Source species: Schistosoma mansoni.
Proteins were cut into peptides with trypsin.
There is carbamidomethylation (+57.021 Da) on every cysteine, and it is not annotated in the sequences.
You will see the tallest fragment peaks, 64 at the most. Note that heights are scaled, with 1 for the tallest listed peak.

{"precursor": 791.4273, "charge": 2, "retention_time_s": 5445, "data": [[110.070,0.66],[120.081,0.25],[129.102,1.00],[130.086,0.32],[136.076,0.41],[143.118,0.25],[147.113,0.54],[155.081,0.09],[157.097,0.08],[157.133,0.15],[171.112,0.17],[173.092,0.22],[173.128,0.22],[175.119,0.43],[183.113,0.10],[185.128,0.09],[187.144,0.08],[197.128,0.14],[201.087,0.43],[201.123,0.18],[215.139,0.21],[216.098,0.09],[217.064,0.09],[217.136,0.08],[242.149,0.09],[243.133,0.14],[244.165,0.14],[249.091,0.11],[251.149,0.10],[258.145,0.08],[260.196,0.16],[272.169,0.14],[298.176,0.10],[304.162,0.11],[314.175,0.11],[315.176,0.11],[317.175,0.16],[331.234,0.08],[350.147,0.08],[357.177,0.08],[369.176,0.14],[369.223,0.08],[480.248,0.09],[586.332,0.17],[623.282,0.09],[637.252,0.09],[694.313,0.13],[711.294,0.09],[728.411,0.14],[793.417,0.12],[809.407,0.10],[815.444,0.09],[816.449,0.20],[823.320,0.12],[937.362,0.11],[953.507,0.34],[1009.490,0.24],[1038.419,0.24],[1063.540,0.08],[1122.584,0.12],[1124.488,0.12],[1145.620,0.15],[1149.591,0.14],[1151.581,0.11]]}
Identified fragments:
| m/z | ion |
|---|---|
| 110.07 | Imm-H |
| 129.10 | y1-H2O |
| 130.09 | y1-NH3 |
| 147.11 | y1 |
| 173.09 | a2 |
| 201.09 | b2 |
| 260.20 | y2 |
| 314.18 | b3 |
| 331.23 | y3 |
| 357.18 | internal-DQI |
| 816.45 | y7 |
| 953.51 | y8 |
| 1009.49 | b9 |
| 1122.58 | b10 |
Proposed peptides:
  AEITTLHDQIEALK (prob. 0.99)
Bond coverage: 9 of 13
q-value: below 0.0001
Species: Schistosoma mansoni
Residues whose order the peaks leave open: A1-E2, T4-L6, D8-Q9